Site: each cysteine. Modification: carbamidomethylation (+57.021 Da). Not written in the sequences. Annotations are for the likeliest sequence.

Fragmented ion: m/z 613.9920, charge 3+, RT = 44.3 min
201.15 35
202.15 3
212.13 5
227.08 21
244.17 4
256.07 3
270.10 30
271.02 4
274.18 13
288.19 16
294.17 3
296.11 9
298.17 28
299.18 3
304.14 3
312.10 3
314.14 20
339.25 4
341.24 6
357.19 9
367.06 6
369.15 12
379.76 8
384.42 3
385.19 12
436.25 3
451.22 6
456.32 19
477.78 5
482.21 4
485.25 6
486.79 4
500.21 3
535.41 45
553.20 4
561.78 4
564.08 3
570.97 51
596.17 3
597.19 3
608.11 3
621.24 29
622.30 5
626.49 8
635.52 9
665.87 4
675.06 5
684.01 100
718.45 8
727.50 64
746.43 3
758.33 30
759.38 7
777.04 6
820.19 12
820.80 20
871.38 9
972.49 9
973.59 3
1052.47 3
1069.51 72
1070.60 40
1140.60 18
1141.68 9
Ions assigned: {"201.15": "b2", "270.10": "b3-H2O", "288.19": "b3", "304.14": "y2", "357.19": "y9^3", "369.15": "b4-H2O", "379.76": "y6^2", "436.25": "y7^2", "451.22": "y3", "456.32": "y12^3 or b5-H2O", "486.79": "y8^2", "535.41": "y9^2", "553.20": "b6-H2O", "561.78": "y10-H2O^2", "570.97": "y10^2", "621.24": "y5", "622.30": "y5 iso1", "635.52": "y11^2", "684.01": "y12^2", "718.45": "y13-H2O^2", "727.50": "y13^2", "758.33": "y6", "759.38": "y6 iso1", "777.04": "y14^2", "820.80": "y15^2", "871.38": "y7", "972.49": "y8", "973.59": "y8 iso1", "1052.47": "y9-NH3", "1069.51": "y9", "1070.60": "y9 iso1", "1140.60": "y10", "1141.68": "y10 iso1"}
First choice: TVSVSPEAPTLHGLFER
P(correct): 99%
Molecular formula: C82H130N22O26 | Bonds covered: 13 of 16 | From protein: Plipastatin synthase subunit C (ppsC, P39847) | Protein positions: 456-472 | Organism: Bacillus subtilis | Precursor neutral mass: 1838.954 Da | Order taken from the database: T1-V2, G13-L14, E16-R17

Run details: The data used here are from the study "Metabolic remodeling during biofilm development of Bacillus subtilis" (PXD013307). Taxon: Bacillus subtilis subsp. subtilis NCIB 3610 = ATCC 6051 = DSM 10. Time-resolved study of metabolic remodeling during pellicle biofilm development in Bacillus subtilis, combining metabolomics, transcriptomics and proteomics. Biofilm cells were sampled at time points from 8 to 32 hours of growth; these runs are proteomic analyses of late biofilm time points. Sample details: strain: NCIB 3610; material: pellicle biofilm cells; time: 32 h. The peptides come from proteins digested with trypsin. Fragment ions were generated by HCD. Fragment m/z values are accurate only to about 0.5.